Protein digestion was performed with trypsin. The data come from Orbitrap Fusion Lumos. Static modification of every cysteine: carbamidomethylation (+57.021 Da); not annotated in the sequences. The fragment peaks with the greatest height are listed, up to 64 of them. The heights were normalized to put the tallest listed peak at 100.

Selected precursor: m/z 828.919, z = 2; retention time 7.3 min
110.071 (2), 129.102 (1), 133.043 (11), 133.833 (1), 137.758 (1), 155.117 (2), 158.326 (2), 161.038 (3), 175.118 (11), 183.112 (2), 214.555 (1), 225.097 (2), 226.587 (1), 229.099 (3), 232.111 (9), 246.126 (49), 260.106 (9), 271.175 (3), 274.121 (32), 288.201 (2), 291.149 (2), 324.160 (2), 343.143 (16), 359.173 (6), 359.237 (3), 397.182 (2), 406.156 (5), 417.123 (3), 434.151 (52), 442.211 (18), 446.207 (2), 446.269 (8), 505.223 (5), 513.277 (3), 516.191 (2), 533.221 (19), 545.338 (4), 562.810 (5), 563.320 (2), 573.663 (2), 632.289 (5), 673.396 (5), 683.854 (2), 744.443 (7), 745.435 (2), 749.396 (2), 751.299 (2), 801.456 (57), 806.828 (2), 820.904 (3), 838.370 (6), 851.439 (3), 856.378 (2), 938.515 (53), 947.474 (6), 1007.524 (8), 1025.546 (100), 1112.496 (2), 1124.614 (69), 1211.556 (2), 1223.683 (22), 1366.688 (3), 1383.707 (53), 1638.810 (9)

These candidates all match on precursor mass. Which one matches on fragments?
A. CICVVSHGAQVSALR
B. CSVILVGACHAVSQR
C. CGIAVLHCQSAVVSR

The answer is A. Matching b and y ions: 21 for A, 1 for B and 1 for C.

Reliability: 99%
Fragment annotation:
mz,ion
175.118,y1
288.201,y2
359.237,y3
446.269,y4
545.338,y5
673.396,y6
801.456,y8
938.515,y9
1025.546,y10
513.277,y10^2
1124.614,y11
562.810,y11^2
1223.683,y12
1383.707,y13
274.121,b2
434.151,b3
533.221,b4
632.289,b5
856.378,b7
1112.496,b10
1211.556,b11
271.175,y2-NH3
1366.688,y13-NH3
838.370,b7-H2O
133.043,a1
246.126,a2
406.156,a3
505.223,a4
225.097,internal-SH
232.111,internal-CV-CO
260.106,internal-CV
359.173,internal-CVV
446.207,internal-CVVS
110.071,imm(H)